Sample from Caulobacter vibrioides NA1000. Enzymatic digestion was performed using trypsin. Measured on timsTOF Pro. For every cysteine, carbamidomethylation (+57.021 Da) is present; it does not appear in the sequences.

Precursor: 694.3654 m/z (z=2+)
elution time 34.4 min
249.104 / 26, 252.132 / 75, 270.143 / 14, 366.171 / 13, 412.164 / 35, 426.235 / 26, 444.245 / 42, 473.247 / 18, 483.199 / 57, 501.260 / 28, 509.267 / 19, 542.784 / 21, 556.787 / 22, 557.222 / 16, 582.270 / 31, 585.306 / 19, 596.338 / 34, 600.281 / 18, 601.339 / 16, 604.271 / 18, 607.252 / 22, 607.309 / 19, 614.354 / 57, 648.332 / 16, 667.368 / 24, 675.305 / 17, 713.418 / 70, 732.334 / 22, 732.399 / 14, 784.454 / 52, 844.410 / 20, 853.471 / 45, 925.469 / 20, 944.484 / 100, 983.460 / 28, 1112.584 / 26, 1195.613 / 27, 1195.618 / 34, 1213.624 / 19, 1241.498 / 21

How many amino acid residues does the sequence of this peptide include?
It has 15 residues.

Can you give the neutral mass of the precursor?
1386.716 Da, from (m/z − 1.00728) × 2.

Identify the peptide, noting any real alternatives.
LVSGGSLVACPATVG
Certainty: 0.99

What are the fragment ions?
252.13 -> int PAT-H2O, 270.14 -> int PAT, 426.24 -> y5-H2O, 444.25 -> y5, 501.26 -> b6, 596.34 -> b7-H2O, 604.27 -> y6, 614.35 -> b7, 675.31 -> y7, 713.42 -> b8, 784.45 -> b9, 944.48 -> b10, 1112.58 -> b12, 1195.61 -> b13-H2O, 1213.62 -> b13

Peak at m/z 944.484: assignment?
Ion b10 is the peak at m/z 944.484: the first 10 residues (LVSGGSLVAC), charge 1+.